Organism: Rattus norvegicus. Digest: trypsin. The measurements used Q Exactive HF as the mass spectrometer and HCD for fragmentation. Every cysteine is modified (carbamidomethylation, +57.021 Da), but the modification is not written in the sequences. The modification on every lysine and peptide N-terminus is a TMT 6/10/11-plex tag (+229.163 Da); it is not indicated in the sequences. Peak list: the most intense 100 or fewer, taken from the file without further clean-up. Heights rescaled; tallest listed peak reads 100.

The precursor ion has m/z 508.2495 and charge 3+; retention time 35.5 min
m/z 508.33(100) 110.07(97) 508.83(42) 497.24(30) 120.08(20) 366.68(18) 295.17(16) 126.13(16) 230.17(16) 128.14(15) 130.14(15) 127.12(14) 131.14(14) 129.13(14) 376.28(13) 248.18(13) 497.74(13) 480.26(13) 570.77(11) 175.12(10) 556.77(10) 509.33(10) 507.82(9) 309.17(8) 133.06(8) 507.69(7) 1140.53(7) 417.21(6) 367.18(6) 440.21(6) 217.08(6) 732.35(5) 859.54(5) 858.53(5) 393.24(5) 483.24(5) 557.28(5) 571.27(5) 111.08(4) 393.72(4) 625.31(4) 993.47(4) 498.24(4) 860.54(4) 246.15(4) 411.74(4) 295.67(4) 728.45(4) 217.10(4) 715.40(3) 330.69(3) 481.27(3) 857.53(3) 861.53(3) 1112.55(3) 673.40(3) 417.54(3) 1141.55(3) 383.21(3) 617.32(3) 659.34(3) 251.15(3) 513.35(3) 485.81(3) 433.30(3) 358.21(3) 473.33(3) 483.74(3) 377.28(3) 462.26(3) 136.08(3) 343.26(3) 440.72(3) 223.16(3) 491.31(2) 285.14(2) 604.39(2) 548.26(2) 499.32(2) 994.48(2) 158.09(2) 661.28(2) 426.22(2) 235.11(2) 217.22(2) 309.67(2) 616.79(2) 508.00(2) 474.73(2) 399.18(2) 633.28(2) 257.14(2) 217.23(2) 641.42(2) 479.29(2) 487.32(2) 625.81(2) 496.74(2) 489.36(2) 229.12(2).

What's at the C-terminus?
That is asparagine (N).

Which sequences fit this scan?
YSHDFNFHIN
ID confidence: confident

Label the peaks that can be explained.
110.07 [immonium H], 497.24 [b6^2+], 120.08 [immonium F], 366.68 [b4^2+], 126.13 [reporter], 230.17 [whole tag], 128.14 [reporter], 130.14 [reporter], 127.12 [reporter], 131.14 [reporter], 129.13 [reporter], 497.74 [b6^2+ 13C], 480.26 [b2], 570.77 [b7^2+], 309.17 [b3^2+], 133.06 [y1], 1140.53 [b7], 367.18 [b4^2+ 13C], 440.21 [b5^2+], 732.35 [b4], 393.24 [b1], 571.27 [b7^2+ 13C], 111.08 [immonium H 13C], 993.47 [b6], 498.24 [b6^2+ 13C2], 246.15 [y2], 383.21 [y3], 251.15 [internal HI], 462.26 [b2-H2O], 136.08 [immonium Y], 440.72 [b5^2+ 13C], 223.16 [internal HI-CO], 285.14 [internal FH], 994.48 [b6 13C], 309.67 [b3^2+ 13C], 399.18 [internal NFH], 257.14 [internal FH-CO], 229.12 [y2-NH3]

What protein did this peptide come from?
Hypoxia up-regulated protein 1 (Hyou1, Q63617), residues 487 to 496.